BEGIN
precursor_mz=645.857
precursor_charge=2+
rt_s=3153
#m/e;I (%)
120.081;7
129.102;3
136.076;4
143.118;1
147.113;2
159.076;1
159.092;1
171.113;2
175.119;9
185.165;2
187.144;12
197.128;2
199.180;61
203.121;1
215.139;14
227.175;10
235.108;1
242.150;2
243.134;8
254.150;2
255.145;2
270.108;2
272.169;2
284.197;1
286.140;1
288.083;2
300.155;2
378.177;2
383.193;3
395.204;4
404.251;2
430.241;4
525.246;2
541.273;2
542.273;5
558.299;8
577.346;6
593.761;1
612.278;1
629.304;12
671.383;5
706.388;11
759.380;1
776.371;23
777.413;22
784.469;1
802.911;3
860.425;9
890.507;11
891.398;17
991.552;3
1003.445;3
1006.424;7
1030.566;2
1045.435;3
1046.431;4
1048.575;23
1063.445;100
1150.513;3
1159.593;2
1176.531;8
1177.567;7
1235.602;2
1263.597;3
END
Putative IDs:
1) LEGTLAEFAALR 99%
Molecular formula: C58H95N15O18
Bonds covered: 6 of 11
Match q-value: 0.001
Precursor neutral mass: 1289.699 Da
Order not fixed by the main ion series: L1-E2, L5-A6, F8-L11
Interpreted peaks: 175.119: y1; 577.346: y5; 706.388: y6; 890.507: y8; 991.552: y9; 1048.575: y10; 243.134: b2; 300.155: b3; 1030.566: y10-H2O; 383.193: b4-H2O; 215.139: a2; 120.081: imm. F
Probable co-eluting peptide: TLDSWRDEFLIQASPR (3+), giving 272.169: y2; 430.241: y4; 558.299: y5; 671.383: y6; 759.380: b6; 784.469: y7; 1003.445: b8; 1150.513: b9; 1263.597: b10

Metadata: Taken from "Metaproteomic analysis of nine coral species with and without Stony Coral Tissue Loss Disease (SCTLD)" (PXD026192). Experimental condition: organism: Dichocoenia stokesii; material: coral nubbin (tissue with skeleton). Proteins were cut into peptides with trypsin. Acquisition instrument: Orbitrap Fusion Lumos.